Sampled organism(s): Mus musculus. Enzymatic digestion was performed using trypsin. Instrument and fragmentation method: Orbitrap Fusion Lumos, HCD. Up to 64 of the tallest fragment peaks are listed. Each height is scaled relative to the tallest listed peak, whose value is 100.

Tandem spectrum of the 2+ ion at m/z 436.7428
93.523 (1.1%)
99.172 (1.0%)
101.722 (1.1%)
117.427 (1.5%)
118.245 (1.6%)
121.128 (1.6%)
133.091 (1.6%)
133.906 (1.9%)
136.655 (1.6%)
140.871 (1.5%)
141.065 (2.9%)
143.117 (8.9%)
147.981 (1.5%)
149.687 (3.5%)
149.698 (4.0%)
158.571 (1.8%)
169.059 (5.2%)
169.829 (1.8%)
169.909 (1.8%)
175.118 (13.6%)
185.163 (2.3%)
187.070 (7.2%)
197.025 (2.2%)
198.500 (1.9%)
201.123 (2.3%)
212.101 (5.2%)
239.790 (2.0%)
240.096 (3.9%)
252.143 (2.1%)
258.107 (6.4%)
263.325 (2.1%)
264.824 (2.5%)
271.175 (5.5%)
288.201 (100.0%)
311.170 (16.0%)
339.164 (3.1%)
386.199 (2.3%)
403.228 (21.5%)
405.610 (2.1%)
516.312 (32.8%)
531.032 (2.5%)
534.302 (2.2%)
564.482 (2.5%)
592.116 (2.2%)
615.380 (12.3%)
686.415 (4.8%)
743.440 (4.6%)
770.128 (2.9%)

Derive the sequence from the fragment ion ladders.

Precursor at m/z 436.7428 and 2+, hence neutral mass 871.471 Da.

The y-ion series, read from the C-terminus, with a start of 19.018 (water plus a proton):
y1 175.118: +156.100 = R
y2 288.201: +113.083 = L/I
y3 403.228: +115.027 = D
y4 516.312: +113.084 = L/I
y5 615.380: +99.068 = V
y6 686.415: +71.035 = A
y7 743.440: +57.025 = G
From: last y ion; to: whole peptide (MH+); difference: 129.04 = E

Reading from the N-terminal end, the b series starts at a proton (1.007):
b? 187.070: +186.063 = possibly W, or A + D, or E + G
b? 258.107: +71.037 = A

The match is the peptide EGAVLDIR. Its calculated mass is 871.476 Da. The steps do not tell L from I, so the letters chosen there are not shown by the ladders.

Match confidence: very high
Explained peaks:
- y2+, 288.20
- y4+, 516.31
- y3+, 403.23
- y1+, 175.12
- y5+, 615.38
- b2+, 187.07
- b3+, 258.11
- y2-NH3+, 271.18
- b2-H2O+, 169.06
- y6+, 686.42
- y7+, 743.44
- b3-H2O+, 240.10
- b4-H2O+, 339.16
- y3-NH3+, 386.20